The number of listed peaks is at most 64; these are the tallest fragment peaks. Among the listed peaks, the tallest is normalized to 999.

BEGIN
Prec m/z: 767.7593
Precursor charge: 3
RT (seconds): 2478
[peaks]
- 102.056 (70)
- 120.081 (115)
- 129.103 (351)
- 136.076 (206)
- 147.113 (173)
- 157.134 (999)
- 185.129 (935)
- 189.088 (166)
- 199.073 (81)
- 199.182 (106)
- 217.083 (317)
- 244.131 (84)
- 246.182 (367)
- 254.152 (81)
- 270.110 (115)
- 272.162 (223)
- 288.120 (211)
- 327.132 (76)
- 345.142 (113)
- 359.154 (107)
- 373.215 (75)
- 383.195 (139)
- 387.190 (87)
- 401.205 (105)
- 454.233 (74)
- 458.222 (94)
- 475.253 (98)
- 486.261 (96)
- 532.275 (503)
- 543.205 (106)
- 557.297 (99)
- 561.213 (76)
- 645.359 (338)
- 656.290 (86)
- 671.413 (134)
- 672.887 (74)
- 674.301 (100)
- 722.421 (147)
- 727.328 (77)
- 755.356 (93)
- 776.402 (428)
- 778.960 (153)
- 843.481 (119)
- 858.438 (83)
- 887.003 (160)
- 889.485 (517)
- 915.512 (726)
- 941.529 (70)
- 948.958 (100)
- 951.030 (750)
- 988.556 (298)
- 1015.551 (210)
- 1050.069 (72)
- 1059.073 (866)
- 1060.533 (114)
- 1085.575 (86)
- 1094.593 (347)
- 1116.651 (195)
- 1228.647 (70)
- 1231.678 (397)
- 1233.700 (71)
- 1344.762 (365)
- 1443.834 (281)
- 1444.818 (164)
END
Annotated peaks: y1 at 147.113, y2 at 246.182, y5 at 475.253, y6 at 532.275, y7 at 645.359, y8 at 776.402, y9 at 889.485, y10 at 988.556, y11 at 1116.651, y12 at 1231.678, y13 at 1344.762, y13^2+ at 672.887, y14 at 1443.834, y14^2+ at 722.421, y15^2+ at 778.960, y16^2+ at 843.481, y17^2+ at 887.003, y18^2+ at 915.512, y19^2+ at 951.030, y20^2+ at 1015.551, y21^2+ at 1059.073, y22^2+ at 1094.593, b2 at 185.129, b3 at 272.162, b4 at 401.205, y1-H2O at 129.103, y21-H2O^2+ at 1050.069, y22-H2O^2+ at 1085.575, b3-H2O at 254.152, b4-H2O at 383.195, b5-H2O at 454.233, b8-H2O at 727.328, a2 at 157.134, int. SE-CO at 189.088, int. SE-H2O at 199.073, int. SE at 217.083, int. DK at 244.131, int. ASE-H2O at 270.110, int. ASE at 288.120, int. SEAG at 345.142, int. GSEI at 387.190, immonium E at 102.056
Proposed peptide: LASEAGSEIVIDKVLMLGGGDVK
P(correct): 99%
Modifications: none; Molecular formula: C100H173N25O34S; Theoretical neutral mass: 2300.2297 Da; Error: +11.4 ppm; Share of listed intensity explained: 84%

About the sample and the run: Species in the dataset: Nitratidesulfovibrio vulgaris str. Hildenborough and Methanococcus maripaludis S2. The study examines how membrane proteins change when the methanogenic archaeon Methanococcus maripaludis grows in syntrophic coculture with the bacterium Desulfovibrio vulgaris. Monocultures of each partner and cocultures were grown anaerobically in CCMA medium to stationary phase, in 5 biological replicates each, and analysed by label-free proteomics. Recorded for this sample: material: whole cells; medium: CCMA medium, anaerobic, 37 °C; time: stationary phase. Digest: trypsin. Run on Orbitrap Exploris 480, fragmented with HCD.